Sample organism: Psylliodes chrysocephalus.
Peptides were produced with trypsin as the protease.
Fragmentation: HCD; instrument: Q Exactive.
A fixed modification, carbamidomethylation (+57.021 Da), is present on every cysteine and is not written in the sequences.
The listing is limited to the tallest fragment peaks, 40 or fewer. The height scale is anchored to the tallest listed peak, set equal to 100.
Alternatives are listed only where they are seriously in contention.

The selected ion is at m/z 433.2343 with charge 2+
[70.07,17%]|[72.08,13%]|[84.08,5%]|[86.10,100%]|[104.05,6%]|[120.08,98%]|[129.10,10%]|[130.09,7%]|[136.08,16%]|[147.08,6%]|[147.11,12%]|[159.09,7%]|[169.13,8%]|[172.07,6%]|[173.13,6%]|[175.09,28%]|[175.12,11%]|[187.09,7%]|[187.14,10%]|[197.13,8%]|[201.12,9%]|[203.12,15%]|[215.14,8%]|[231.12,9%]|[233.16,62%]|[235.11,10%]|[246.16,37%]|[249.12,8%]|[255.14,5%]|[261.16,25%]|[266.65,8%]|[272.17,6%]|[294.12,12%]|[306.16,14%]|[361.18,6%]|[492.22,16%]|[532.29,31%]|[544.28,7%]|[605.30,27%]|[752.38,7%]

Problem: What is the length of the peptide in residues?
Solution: A total of 7 residues.

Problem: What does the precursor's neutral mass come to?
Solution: Neutral mass: 864.454 Da; formula: (m/z − 1.00728) × 2.

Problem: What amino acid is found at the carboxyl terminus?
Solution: It is arginine (R).

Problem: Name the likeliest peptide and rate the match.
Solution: LFIMDAR (confidence 0.85)

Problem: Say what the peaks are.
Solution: 86.10 (Imm-L/I), 104.05 (Imm-M), 120.08 (Imm-F), 175.12 (y1), 233.16 (a2), 246.16 (y2), 261.16 (b2), 361.18 (y3), 492.22 (y4), 605.30 (y5), 752.38 (y6)

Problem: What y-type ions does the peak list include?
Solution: y1, y2, y3, y4, y5 and y6.